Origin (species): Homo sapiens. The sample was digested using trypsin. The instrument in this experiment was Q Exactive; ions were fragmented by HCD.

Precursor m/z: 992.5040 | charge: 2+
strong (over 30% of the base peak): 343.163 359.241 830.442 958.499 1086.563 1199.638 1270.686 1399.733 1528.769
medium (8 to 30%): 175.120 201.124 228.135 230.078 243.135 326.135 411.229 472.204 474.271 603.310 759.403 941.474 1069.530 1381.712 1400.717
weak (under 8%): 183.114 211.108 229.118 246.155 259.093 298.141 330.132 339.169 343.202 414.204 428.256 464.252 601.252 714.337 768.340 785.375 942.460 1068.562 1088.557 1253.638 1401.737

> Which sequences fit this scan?
#1 LNDLEEALQQAK[Formyl]EDLAR [0.90]

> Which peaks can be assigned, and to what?
175.120 is y1+, 246.155 is y2+, 359.241 is y3+, 474.271 is y4+, 603.310 is y5+, 759.403 is y6+, 830.442 is y7+, 958.499 is y8+, 1086.563 is y9+, 1199.638 is y10+, 1270.686 is y11+, 1399.733 is y12+, 1528.769 is y13+, 228.135 is b2+, 343.163 is b3+, 714.337 is b6+, 785.375 is b7+, 1381.712 is b12+, 941.474 is y8-NH3+, 1068.562 is y9-H2O+, 1069.530 is y9-NH3+, 1253.638 is y11-NH3+, 211.108 is b2-NH3+, 326.135 is b3-NH3+, 768.340 is b7-NH3+, 201.124 is internal DL-CO, 229.118 is internal DL, 230.078 is internal ND, 243.135 is internal LE, 259.093 is internal EE, 330.132 is internal EEA, 472.204 is internal NDLE

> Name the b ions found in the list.
b2, b3, b6, b7 and b12.